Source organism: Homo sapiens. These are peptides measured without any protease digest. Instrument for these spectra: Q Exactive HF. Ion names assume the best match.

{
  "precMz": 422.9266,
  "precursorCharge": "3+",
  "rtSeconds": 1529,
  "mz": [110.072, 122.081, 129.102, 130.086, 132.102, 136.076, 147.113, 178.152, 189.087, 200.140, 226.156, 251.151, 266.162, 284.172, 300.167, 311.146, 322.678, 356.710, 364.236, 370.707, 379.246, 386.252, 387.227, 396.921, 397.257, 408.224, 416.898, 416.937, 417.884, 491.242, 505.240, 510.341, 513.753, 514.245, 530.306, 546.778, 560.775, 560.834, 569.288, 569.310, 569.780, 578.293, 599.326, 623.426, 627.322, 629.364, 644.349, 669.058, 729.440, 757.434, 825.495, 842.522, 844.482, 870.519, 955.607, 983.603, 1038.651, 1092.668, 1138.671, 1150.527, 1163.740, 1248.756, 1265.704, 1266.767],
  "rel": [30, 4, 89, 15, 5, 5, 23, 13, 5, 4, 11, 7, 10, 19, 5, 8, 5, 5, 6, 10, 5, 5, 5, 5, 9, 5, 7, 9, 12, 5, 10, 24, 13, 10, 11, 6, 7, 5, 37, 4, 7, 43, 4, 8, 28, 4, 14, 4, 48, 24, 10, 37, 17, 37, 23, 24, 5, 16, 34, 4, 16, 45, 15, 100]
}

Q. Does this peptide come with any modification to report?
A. None.

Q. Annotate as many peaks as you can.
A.
- 110.072: imm. H
- 129.102: y_1-H2O
- 130.086: y_1-NH3
- 147.113: y_1
- 266.162: y_2-H2O
- 284.172: y_2
- 322.678: b_6++
- 364.236: LLH internal
- 370.707: b_7-NH3++
- 379.246: y_3-H2O
- 386.252: b_3
- 397.257: y_3
- 510.341: y_4
- 530.306: b_5
- 560.834: b_10++
- 623.426: y_5
- 627.322: b_6-NH3
- 644.349: b_6
- 729.440: a_7
- 757.434: b_7
- 842.522: a_8
- 870.519: b_8
- 955.607: a_9
- 983.603: b_9
- 1266.767: precursor

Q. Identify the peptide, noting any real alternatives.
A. RTKSGNILLHK (secure, 99%)